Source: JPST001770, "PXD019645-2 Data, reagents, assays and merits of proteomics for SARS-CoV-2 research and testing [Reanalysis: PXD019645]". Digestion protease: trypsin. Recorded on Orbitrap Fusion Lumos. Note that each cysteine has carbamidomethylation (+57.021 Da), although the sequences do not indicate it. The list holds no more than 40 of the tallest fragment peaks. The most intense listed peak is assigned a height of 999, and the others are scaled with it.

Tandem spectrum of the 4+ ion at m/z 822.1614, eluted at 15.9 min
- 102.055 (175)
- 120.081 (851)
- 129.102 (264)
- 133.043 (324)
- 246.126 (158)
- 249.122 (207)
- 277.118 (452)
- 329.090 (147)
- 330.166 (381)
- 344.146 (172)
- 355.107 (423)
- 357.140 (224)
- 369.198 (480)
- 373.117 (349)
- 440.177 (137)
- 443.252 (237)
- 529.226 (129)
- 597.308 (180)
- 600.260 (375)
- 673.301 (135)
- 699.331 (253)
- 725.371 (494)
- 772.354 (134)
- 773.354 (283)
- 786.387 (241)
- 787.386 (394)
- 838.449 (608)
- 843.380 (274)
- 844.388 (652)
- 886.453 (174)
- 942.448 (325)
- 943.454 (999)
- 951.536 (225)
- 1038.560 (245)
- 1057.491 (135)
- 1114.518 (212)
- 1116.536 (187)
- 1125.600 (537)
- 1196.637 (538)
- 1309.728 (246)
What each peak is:
838.449	y7
1196.637	y11
1125.600	y10
725.371	y6
369.198	y3
330.166	TDI internal
373.117	b3-H2O
133.043	imm C(cam)
1309.728	y12
1038.560	y9
951.536	y8
597.308	y5
102.055	a1
Top hit: ETCLSGQNCTDIKVEQLLASSLLQLDHGR
Estimated probability: 90%
Other possibilities: nothing close
Theoretical neutral mass: 3284.6129 Da | Mass error: +1.1 ppm | Bond coverage: 9 of 28 | Measured neutral mass: 3284.616 Da